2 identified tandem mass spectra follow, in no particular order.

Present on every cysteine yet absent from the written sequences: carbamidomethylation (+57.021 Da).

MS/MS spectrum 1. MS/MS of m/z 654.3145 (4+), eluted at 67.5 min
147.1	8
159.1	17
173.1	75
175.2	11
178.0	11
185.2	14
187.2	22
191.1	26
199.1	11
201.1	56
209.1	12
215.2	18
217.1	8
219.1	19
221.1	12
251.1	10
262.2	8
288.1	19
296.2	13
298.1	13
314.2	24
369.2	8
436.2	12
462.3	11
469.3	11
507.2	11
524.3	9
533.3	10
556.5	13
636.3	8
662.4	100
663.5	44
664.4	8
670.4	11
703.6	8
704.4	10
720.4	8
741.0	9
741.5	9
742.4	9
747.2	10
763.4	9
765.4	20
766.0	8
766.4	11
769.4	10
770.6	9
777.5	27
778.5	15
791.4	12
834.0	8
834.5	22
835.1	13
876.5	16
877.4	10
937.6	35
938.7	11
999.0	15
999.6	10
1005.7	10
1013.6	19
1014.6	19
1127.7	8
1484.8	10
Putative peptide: GTFAELSELHCDKLHVDPENFR (almost certain, 99%)
Explained peaks: b2+ = 159.1; y1+ = 175.2; y3+ = 436.2; y13+++ = 556.5; y5+ = 662.4; y5+ isotope = 663.5; y17+++ = 703.6; y12++ or b20+++ = 765.4; y6+ = 777.5; y6+ isotope = 778.5; y13++ = 834.0; y7+ = 876.5; y7+ isotope = 877.4; y8+ = 1013.6

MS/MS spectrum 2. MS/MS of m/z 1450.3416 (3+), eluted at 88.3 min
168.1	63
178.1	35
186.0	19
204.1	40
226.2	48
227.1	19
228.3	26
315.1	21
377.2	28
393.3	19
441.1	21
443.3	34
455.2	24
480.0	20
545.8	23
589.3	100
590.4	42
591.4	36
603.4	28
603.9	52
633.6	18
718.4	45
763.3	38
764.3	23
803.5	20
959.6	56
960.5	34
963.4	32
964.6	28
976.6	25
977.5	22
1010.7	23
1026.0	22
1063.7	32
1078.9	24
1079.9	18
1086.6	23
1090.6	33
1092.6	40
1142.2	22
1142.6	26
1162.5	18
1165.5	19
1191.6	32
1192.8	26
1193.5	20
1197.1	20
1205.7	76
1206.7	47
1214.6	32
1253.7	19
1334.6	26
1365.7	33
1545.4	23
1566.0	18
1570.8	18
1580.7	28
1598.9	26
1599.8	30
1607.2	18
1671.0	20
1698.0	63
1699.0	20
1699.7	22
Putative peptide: RPCFSDLTLDETYVPKPFDGESFTFHADICTLPDTEK (highly likely, 90%)
Explained peaks: a2+ = 226.2; y3+ = 377.2; b9++ = 545.8; y5+ = 589.3; y5+ isotope = 590.4; b10++ = 603.4; b12++ = 718.4; b6+ = 763.3; b6+ isotope = 764.3; y7+ = 803.5; b8-H2O+ = 959.6; b8-H2O+ isotope = 960.5; y8+ = 963.4; b17++ = 1010.7; b9+ = 1090.6; y20++ = 1165.5; y10+ = 1191.6; y10+ isotope = 1192.8; b10+ = 1205.7; b10+ isotope = 1206.7; b11+ = 1334.6; b27-H2O++ or a13+ = 1570.8; b13-H2O+ = 1580.7; b13+ = 1598.9; b13+ isotope = 1599.8

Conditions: Proteolysis was carried out with trypsin. The technique used to fragment the peptides was HCD. Low-resolution MS/MS; allow 0.5 m/z on fragment masses.